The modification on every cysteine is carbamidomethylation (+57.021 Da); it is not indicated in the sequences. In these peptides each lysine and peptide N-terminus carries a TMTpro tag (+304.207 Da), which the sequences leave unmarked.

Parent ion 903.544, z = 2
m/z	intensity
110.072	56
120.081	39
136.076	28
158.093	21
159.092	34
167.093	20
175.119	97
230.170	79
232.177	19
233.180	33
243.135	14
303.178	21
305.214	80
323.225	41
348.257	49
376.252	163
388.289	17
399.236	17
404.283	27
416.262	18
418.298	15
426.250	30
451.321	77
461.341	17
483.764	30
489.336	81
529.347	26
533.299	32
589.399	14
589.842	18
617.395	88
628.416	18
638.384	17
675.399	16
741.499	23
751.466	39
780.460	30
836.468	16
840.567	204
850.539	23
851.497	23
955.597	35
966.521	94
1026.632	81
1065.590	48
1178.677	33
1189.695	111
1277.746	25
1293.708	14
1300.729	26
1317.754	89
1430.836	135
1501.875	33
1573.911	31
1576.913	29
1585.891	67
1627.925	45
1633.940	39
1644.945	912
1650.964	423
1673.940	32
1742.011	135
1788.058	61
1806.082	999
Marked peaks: 1806.082 [prec]; 840.567 [y8]; 376.252 [b1]; 1430.836 [y13]; 1189.695 [y11]; 175.119 [y1]; 966.521 [b6]; 1317.754 [y12]; 617.395 [b3]; 489.336 [b2]; 1026.632 [y10]; 305.214 [whole tag]; 348.257 [a1]; 1065.590 [b7]; 955.597 [y9]; 1178.677 [b8]; 780.460 [b4]; 136.076 [imm Y]; 529.347 [y5]; 1300.729 [y12-NH3]; 1277.746 [b9]; 851.497 [b5]; 741.499 [y7]; 158.093 [y1-NH3]; 303.178 [y3]; 416.262 [y4]; 628.416 [y6]; 399.236 [y4-NH3]; 461.341 [a2]; 589.399 [a3]
Candidate: ALQYADVIVLLGAR
Posterior probability: 99%
Runners-up: none found
Modifications: only the fixed ones; Calculated mass: 1805.0736 Da; Share of listed intensity explained: 52%; Backbone bonds with an ion: 12 of 13; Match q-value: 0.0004; Source protein: 2-hydroxyacyl-CoA lyase 1 (HACL1, A0A9F2WB20); Position in protein: 270-283

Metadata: Species of origin: Python bivittatus. Conditions of this sample: material: heart ventricle tissue; mixed: pooled feeding timepoints (TMT multiplex). The proteins underwent trypsin digestion. For these measurements the instrument was Q Exactive HF-X. Peaks come from MaxQuant's processed lists, in which most multiply charged fragments are given as 1+.